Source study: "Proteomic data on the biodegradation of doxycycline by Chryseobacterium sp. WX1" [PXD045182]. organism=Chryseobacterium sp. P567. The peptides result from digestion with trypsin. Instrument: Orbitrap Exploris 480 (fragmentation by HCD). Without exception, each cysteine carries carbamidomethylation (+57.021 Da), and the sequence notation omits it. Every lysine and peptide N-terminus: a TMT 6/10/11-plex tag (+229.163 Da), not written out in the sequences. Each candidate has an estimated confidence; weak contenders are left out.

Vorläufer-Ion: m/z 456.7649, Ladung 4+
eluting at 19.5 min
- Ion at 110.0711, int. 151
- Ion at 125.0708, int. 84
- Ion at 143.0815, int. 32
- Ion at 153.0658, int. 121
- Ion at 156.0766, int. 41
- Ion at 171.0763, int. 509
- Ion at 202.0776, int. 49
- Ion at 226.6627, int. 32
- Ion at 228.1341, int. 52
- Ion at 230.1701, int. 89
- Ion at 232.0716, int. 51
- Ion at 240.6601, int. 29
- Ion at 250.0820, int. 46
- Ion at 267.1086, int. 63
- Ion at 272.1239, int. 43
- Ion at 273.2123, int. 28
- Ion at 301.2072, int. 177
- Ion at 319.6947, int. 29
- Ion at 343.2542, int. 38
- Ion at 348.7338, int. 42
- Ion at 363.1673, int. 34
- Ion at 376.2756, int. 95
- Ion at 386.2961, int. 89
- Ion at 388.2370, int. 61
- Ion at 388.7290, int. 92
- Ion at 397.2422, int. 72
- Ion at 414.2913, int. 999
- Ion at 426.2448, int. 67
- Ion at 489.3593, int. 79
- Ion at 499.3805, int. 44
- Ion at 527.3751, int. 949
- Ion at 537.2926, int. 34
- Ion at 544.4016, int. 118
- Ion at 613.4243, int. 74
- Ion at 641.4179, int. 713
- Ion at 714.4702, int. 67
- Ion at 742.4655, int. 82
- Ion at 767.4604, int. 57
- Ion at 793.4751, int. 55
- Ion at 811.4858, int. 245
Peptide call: IHTGIGTSDSHIK (probable)
Modified residues: only the fixed ones; Mass error: -0.1 ppm; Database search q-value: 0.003; Residues whose order the peaks leave open: T3-G4, G6-H11
Fragment ions: {"110.07": "imm(H)", "376.28": "y1", "230.17": "cleaved tag", "489.36": "y2", "343.25": "b1", "537.29": "y8²⁺", "240.66": "b2²⁺", "319.69": "b4²⁺"}